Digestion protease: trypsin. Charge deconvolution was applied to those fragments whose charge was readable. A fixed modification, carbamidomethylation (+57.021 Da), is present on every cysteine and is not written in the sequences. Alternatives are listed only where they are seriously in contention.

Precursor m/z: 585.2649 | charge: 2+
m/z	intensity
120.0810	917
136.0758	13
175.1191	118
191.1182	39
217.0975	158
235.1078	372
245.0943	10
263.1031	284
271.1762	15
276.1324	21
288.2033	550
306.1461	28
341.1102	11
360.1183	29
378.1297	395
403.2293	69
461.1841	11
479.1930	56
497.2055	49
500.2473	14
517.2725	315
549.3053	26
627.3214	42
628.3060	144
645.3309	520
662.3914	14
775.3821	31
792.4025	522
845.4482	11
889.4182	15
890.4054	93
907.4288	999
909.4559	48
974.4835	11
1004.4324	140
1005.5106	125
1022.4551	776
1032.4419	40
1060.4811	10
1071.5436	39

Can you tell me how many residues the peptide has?
Peptide length = 9 residues.

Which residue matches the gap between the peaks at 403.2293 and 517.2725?
Peak-to-peak difference 114.0432; matches asparagine (N), residue mass 114.0429.

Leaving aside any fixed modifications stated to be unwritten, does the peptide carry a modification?
No modification to report.

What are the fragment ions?
y1 +R: 175.12
y2 +L: 288.20
y3 +D: 403.23
y4 +N: 517.27
y5 +Q: 645.33
y6 +F: 792.40
y7 +D: 907.43
y8 +D: 1022.46
b2 +FD: 263.10
b3 +D: 378.13
y2-NH3: 271.18
y4-NH3: 500.25
y5-H2O: 627.32
y5-NH3: 628.31
y7-H2O: 889.42
y7-NH3: 890.41
b2-H2O: 245.09
b3-H2O: 360.12
a2: 235.11
internal-FQ: 276.13
imm F: 120.08

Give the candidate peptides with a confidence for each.
FDDFQNDLR (firm)

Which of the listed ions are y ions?
y1, y2, y3, y4, y5, y6, y7 and y8.

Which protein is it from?
Spectrin alpha chain isoform X1 (LOC118262349, A0A9R0DVP7, Spodoptera frugiperda), residues 1116 to 1124; number of other genes with the same peptide: 1.